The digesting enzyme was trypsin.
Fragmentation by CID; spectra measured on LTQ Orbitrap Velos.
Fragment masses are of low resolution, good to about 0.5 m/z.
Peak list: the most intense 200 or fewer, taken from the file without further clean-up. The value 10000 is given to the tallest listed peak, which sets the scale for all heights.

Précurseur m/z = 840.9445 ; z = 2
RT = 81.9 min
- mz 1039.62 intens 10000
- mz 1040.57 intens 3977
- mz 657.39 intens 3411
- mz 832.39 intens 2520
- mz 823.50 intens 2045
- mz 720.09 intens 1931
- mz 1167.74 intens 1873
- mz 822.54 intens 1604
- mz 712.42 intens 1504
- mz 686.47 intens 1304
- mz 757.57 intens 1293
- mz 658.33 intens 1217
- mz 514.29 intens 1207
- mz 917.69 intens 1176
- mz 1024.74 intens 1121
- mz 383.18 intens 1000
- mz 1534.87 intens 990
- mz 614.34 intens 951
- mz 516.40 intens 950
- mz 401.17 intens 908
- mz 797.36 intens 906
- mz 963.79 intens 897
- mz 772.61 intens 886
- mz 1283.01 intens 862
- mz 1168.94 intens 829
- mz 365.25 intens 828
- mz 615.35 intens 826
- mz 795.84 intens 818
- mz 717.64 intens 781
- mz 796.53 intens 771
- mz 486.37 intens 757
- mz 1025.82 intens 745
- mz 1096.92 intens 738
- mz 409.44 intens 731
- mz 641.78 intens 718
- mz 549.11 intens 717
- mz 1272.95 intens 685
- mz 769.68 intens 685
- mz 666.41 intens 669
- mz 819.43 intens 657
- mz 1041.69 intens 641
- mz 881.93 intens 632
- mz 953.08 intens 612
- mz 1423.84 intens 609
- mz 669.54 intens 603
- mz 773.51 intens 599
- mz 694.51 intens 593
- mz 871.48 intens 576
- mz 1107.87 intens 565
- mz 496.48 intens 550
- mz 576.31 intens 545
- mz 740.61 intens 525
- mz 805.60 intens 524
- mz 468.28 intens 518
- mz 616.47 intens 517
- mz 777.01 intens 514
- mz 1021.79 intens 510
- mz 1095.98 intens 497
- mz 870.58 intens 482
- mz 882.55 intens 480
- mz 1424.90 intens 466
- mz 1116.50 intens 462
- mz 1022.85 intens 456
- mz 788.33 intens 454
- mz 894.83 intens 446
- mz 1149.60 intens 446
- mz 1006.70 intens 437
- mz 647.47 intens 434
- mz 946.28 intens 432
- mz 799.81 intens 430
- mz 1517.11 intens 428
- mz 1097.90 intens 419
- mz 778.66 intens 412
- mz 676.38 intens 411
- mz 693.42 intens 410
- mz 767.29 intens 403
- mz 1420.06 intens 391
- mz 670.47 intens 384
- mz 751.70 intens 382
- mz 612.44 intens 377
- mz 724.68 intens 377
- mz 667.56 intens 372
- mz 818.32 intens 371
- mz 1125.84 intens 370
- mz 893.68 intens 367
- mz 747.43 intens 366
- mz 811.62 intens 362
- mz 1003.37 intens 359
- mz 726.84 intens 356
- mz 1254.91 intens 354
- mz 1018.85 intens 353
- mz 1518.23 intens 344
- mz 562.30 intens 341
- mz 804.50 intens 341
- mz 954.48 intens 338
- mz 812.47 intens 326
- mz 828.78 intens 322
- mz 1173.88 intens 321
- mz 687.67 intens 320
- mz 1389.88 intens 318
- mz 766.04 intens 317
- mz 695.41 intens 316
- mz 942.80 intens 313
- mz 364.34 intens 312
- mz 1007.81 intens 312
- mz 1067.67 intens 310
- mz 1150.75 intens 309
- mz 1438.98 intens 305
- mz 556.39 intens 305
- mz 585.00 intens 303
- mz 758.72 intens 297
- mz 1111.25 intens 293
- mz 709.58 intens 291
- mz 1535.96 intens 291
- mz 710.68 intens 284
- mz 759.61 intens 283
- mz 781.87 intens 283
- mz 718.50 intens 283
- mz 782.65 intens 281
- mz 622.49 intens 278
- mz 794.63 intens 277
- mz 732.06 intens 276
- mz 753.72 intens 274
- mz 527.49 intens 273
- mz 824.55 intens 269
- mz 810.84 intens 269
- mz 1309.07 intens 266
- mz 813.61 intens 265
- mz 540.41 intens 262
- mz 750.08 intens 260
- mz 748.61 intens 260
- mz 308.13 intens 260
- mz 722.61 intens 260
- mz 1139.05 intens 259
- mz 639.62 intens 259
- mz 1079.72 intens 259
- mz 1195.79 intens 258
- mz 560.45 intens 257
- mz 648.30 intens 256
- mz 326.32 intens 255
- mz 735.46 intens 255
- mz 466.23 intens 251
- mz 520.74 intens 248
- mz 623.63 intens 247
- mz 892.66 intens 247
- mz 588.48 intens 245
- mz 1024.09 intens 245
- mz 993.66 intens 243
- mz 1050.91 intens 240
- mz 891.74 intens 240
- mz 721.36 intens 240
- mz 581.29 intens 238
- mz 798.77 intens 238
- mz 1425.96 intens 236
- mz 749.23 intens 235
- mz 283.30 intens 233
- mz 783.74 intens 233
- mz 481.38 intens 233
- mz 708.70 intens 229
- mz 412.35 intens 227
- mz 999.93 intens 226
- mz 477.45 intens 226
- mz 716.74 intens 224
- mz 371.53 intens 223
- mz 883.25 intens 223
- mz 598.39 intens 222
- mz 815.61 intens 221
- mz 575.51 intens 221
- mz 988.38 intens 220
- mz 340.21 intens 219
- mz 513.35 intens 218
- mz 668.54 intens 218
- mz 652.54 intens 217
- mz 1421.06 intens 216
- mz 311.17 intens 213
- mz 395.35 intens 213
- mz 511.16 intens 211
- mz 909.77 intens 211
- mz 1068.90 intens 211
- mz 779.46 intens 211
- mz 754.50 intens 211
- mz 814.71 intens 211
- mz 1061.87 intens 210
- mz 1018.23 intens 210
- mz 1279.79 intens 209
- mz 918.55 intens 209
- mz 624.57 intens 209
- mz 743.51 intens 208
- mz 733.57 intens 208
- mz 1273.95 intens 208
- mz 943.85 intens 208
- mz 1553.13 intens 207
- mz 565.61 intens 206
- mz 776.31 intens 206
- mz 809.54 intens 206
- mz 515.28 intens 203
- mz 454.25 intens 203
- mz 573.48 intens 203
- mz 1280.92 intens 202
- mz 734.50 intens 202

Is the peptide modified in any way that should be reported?
Nope.

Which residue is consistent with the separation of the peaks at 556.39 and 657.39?
With a residue mass of 101.05, threonine (T) matches the gap of 101.00.

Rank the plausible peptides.
* EITGLKPAVDTFFDK: very high, 99%

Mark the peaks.
409.44	y3
556.39	y4
657.39	y5
772.61	y6
871.48	y7
1039.62	y9
1167.74	y10
720.09	y13²⁺
401.17	b4
514.29	b5
1024.74	b10
1534.87	b14
326.32	b3-H2O
383.18	b4-H2O
1006.70	b10-H2O
614.34	a6
515.28	b5 13C
658.33	y5 13C
1007.81	b10-H2O 13C
1025.82	b10 13C
1040.57	y9 13C
1168.94	y10 13C
1535.96	b14 13C

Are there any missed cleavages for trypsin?
None were missed.

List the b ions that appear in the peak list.
b4, b5, b10 and b14.